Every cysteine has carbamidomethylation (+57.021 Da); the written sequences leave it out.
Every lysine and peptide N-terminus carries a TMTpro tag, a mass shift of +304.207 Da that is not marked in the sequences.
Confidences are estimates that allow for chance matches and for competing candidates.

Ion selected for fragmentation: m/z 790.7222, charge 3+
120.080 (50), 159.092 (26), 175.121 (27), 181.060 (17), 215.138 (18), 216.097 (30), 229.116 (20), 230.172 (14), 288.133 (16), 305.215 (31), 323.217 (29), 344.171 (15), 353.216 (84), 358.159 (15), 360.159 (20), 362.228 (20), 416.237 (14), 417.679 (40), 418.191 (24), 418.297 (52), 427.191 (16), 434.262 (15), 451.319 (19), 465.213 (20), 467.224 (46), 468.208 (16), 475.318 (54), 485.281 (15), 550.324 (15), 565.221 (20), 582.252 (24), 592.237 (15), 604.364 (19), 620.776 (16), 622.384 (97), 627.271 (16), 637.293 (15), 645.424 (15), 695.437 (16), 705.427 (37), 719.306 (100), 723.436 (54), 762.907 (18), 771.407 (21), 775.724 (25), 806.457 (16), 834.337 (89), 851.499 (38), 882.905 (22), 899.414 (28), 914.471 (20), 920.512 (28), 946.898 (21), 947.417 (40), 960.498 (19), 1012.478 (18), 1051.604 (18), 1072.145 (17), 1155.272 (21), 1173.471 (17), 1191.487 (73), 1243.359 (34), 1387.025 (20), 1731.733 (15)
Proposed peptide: LGFTQSQIDEIDHDYER
Est. probability: 99%
Other contenders: none close
Mods: only the fixed ones
Theoretical neutral mass: 2369.1460 Da
Precursor mass error: -0.5 ppm
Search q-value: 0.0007
Protein match: Receptor-interacting serine/threonine-protein kinase 1 (RIPK1, Q13546)
Observed mass: 2369.145 Da
Order taken from the database: S6-I8, D9-E10, Y15-E16
Fragment annotation: [(719.306, "y5"), (622.384, "b3"), (834.337, "y6"), (1191.487, "y9"), (475.318, "b2"), (723.436, "b4"), (418.297, "b1"), (120.080, "Imm-F"), (467.224, "y3"), (947.417, "y7"), (417.679, "y6++"), (851.499, "b5"), (705.427, "b4-H2O"), (305.215, "cleaved tag"), (216.097, "QS internal"), (920.512, "b6-H2O"), (175.121, "y1"), (582.252, "y4"), (360.159, "y5++"), (565.221, "y4-NH3"), (229.116, "ID internal"), (465.213, "y7-H2O++"), (1173.471, "y9-H2O"), (695.437, "a4"), (1731.733, "y14-NH3"), (358.159, "IDE internal")]

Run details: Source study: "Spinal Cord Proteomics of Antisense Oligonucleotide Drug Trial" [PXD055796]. Sample species: Homo sapiens. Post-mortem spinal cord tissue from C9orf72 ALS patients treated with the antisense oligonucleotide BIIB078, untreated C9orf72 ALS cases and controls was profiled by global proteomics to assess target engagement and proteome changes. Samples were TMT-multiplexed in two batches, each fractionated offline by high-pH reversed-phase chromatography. enzyme=trypsin. The spectra come from Orbitrap Astral, and fragmentation was by HCD.